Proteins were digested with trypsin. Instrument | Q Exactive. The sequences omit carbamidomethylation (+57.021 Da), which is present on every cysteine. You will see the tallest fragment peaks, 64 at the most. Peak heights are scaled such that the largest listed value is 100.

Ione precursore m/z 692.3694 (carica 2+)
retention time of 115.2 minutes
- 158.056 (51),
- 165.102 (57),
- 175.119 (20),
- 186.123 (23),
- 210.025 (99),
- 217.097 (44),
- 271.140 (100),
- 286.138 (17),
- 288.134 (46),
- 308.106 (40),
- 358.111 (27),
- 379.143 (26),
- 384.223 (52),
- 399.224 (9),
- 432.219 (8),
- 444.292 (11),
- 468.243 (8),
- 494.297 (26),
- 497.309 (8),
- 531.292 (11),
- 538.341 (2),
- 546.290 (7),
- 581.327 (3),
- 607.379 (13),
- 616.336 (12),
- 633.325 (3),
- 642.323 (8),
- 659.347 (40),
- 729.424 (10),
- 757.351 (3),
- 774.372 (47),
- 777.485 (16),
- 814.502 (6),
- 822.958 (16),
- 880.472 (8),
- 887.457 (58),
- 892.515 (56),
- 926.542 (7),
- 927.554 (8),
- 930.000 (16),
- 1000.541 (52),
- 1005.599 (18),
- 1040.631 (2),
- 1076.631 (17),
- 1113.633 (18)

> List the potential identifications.
FCAIN[Deamidated]GIIFSLK
Estimated confidence: 99%

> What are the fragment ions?
| m/z | ion |
|---|---|
| 308.106 | b2 |
| 379.143 | b3 |
| 494.297 | y4 |
| 607.379 | y5 |
| 777.485 | y7 |
| 892.515 | y8 |
| 1005.599 | y9 |
| 1076.631 | y10 |

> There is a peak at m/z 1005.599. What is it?
The peak at m/z 1005.599 is y9: the last 9 residues (INGIIFSLK), charge 1+.

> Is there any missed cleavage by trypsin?
None were missed.

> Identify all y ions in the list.
y4, y5, y7, y8, y9 and y10.

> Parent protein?
ferroxidase (f5, A0A1S3NXF1), residues 1631 to 1642.